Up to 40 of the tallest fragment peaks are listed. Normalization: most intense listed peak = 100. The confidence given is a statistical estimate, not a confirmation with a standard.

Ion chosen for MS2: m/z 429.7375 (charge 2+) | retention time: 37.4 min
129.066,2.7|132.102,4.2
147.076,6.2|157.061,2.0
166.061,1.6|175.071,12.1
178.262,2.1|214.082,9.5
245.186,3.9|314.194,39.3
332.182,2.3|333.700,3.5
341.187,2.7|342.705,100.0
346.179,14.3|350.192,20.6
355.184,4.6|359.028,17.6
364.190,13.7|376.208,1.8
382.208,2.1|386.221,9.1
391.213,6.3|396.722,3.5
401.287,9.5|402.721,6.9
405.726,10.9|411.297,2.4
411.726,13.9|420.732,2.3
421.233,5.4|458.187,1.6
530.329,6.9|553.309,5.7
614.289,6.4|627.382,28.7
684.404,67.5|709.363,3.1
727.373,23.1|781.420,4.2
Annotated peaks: y1 at 132.102 | y2 at 245.186 | y3 at 401.287 | y4 at 530.329 | y5 at 627.382 | y5++ at 314.194 | y6 at 684.404 | y6++ at 342.705 | y7++ at 386.221 | b2 at 175.071 | b5 at 458.187 | b6 at 614.289 | b7 at 727.373 | b7++ at 364.190 | y6-H2O++ at 333.700 | b2-H2O at 157.061 | b3-H2O at 214.082 | b7-H2O at 709.363 | b7-H2O++ at 355.184 | a2 at 147.076 | prec-H2O++ at 420.732
Leading candidate: SSGPERIL - almost certain
Modifications: none
Formula: C36H63N11O13
Error: -0.3 ppm
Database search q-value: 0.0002
From protein: Heterogeneous nuclear ribonucleoprotein K (HNRNPK, P61978)
Location: 81-88

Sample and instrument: The origin of the sample is Homo sapiens. Sample conditions: material: brain tumor tissue; clinical group: medulloblastoma; extract: HLA class I immunoprecipitation (W6/32). The analysis was done without digesting the sample with a protease. The peptide ions were fragmented by CID; the mass spectrometer was Orbitrap Fusion Lumos.